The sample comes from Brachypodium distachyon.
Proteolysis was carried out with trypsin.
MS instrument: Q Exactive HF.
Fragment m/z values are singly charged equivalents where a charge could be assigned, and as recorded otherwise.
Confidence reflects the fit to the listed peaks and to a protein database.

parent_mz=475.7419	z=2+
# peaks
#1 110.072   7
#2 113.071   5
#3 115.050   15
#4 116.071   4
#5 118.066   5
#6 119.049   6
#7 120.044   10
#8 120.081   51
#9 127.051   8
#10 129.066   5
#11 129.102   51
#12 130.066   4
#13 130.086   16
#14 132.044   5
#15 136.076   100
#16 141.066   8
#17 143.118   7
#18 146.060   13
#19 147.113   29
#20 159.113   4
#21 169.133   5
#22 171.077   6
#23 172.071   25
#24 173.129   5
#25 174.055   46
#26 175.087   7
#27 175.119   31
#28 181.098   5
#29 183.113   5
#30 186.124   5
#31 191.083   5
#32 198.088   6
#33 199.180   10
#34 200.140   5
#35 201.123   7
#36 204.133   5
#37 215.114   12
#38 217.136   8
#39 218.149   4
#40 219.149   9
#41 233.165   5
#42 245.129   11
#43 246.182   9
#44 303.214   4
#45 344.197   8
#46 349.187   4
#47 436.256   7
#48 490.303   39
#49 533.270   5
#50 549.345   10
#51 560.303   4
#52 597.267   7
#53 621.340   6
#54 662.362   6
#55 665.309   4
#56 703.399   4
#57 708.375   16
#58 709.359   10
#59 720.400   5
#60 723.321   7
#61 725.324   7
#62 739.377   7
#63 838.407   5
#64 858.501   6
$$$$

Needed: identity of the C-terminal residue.
Residue: lysine (K).

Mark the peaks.
- y1 +K, 147.113
- y2 +V, 246.182
- y4 +PF, 490.303
- y5 +M, 621.340
- y6 +S, 708.375
- b2 +GG, 115.050
- b3 +G, 172.071
- y1-H2O, 129.102
- y1-NH3, 130.086
- int. PFV, 344.197
- imm. F, 120.081

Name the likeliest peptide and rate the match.
* GGGASMPFVK | 99%